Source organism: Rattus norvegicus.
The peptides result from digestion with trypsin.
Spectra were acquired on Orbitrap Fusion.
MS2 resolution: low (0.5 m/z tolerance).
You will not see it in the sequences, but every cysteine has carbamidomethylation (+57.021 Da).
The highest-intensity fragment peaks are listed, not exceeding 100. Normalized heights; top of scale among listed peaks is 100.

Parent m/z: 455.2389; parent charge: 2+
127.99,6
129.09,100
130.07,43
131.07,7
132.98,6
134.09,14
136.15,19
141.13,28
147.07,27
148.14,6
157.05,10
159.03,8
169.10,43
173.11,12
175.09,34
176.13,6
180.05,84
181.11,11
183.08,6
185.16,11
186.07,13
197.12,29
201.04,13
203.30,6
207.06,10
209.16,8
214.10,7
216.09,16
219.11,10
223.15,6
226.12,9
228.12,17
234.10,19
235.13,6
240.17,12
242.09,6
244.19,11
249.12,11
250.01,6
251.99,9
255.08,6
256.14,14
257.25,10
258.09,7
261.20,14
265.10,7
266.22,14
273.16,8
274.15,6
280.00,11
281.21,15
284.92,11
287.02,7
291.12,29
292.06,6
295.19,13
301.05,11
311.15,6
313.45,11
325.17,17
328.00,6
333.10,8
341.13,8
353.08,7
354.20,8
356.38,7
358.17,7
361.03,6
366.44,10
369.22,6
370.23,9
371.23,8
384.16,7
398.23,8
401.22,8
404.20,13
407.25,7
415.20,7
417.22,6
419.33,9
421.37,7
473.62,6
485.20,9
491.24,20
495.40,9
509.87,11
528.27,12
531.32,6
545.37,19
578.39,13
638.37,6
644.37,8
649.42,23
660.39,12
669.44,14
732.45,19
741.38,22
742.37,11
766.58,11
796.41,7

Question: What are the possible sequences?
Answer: LM(ox)ASSLGSK
Chance of being right: 99%

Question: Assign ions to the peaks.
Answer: 147.07 = y1, 234.10 = y2, 291.12 = y3, 404.20 = y4, 491.24 = y5, 578.39 = y6, 649.42 = y7, 325.17 = y7++, 796.41 = y8, 261.20 = b2, 129.09 = y1-H2O, 216.09 = y2-H2O, 273.16 = y3-H2O, 401.22 = b4-H2O

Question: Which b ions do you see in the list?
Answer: b2.

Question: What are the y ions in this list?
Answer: y1, y2, y3, y4, y5, y6, y7 and y8.

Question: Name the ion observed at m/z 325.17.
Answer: The peak at m/z 325.17 is y7++: the last 7 residues (ASSLGSK), charge 2+.

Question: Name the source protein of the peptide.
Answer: Cytoplasmic linker associated protein 1 (Clasp1, F1LNQ9), residues 278 to 286.